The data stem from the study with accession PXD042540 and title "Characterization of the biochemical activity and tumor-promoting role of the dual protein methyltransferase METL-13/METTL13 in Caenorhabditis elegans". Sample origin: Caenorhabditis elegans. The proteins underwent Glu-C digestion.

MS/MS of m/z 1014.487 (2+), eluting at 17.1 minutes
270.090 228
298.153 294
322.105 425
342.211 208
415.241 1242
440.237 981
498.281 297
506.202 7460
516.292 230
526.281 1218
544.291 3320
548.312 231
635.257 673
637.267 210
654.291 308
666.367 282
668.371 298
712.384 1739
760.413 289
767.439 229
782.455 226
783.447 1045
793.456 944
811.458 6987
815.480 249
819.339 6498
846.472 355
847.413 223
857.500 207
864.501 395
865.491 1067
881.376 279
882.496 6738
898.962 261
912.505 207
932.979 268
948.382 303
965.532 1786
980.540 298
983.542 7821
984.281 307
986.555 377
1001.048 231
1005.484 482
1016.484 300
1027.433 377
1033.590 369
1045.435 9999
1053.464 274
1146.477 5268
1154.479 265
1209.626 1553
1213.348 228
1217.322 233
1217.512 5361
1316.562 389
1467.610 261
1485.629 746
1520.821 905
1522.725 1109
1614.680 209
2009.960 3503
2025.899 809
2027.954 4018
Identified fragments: 506.202 y5, 635.257 y6 +E, 819.339 y8 +PS, 948.382 y9 +E, 1045.435 y10 +P, 1146.477 y11 +T, 1217.512 y12 +A, 1316.562 y13 +V, 544.291 b5, 712.384 b7 +PA, 811.458 b8 +V, 882.496 b9 +A, 983.542 b10 +T, 1209.626 b12 +PE, 1027.433 y10-H2O, 526.281 b5-H2O, 793.456 b8-H2O, 965.532 b10-H2O, 1005.484 parent-H2O++, 2027.954 parent
Proposed peptide: TTIVEPAVATPEPSEPSSSE
Confidence: 0.90
Mods: none
Molecular formula: C86H138N20O36
Calculated mass: 2026.9583 Da
Explained intensity: 78%
Species: Caenorhabditis elegans